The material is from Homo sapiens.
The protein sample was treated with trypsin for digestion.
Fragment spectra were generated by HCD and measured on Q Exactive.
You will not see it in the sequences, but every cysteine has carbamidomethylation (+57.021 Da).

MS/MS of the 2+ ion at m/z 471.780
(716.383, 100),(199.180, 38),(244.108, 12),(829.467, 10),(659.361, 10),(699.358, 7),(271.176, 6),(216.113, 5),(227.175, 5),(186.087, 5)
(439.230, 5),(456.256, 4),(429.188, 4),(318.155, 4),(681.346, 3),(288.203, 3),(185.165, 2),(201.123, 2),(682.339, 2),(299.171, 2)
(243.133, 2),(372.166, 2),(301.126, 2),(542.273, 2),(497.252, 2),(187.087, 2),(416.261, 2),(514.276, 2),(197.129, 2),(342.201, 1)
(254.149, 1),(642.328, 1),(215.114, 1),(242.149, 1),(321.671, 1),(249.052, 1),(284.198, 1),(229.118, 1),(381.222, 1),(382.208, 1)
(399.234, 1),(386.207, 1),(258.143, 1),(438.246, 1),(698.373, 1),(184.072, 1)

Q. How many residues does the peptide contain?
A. The peptide is 8 residues long.

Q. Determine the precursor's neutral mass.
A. Result 941.545 Da; calc: (m/z − 1.00728) × 2.

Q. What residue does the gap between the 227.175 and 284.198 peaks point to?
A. A difference of 57.023 is observed; it matches glycine (G), residue mass 57.021.

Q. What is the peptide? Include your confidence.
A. LIGWGQIR 99%

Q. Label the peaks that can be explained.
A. 288.203 = y2 +IR, 416.261 = y3 +Q, 659.361 = y5 +WG, 716.383 = y6 +G, 829.467 = y7 +I, 227.175 = b2 +LI, 284.198 = b3 +G, 271.176 = y2-NH3, 399.234 = y3-NH3, 456.256 = y4-NH3, 321.671 = y5-NH3(2+), 699.358 = y6-NH3, 199.180 = a2, 186.087 = internal-GQ, 216.113 = internal-GW-CO, 242.149 = internal-QI, 244.108 = internal-GW, 299.171 = internal-GQI, 372.166 = internal-WGQ, 429.188 = internal-GWGQ